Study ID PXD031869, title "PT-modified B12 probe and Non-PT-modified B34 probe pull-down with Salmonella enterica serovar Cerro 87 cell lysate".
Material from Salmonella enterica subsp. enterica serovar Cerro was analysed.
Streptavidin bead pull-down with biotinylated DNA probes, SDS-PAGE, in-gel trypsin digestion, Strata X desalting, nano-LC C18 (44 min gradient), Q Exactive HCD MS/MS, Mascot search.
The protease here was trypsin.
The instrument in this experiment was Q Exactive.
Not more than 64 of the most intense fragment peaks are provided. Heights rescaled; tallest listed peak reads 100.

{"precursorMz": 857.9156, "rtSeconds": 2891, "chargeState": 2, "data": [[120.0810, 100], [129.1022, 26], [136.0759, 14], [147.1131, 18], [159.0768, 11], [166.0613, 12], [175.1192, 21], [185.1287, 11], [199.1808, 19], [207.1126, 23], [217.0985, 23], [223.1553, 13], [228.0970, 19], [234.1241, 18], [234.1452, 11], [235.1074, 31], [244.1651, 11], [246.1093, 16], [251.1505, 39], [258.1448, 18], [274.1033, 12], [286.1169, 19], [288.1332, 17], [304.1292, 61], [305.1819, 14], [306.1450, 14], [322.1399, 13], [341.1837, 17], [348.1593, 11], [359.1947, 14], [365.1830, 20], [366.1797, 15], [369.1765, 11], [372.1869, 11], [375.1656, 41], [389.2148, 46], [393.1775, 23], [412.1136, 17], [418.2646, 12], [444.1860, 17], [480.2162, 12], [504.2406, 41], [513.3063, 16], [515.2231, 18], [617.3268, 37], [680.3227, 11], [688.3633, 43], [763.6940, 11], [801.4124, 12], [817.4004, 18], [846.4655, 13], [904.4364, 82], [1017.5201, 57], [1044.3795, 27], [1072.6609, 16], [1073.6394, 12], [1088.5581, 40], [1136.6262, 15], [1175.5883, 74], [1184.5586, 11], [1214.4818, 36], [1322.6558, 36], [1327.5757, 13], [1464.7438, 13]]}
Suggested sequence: FSSAFSALSEALDNQK (prob. 99%)
PTMs: none
Error: -2.5 ppm
Explained intensity: 65%
Backbone bonds with an ion: 13 of 15
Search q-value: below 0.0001
Neutral mass: 1713.817 Da
Identified fragments: 120.08: F immonium; 129.10: y1-H2O; 147.11: y1; 159.08: int SA; 185.13: int AL; 207.11: a2; 217.10: b2-H2O; 228.10: int SSA-H2O; 235.11: b2; 246.11: int SSA; 258.14: y2-NH3; 288.13: int SAF-H2O; 304.13: b3-H2O; 306.15: int SAF; 322.14: b3; 359.19: int SALS; 365.18: a4; 372.19: y3-NH3; 375.17: b4-H2O; 389.21: y3; 393.18: b4; 504.24: y4; 617.33: y5; 688.36: y6; 817.40: y7; 904.44: y8; 1017.52: y9; 1088.56: y10; 1175.59: y11; 1322.66: y12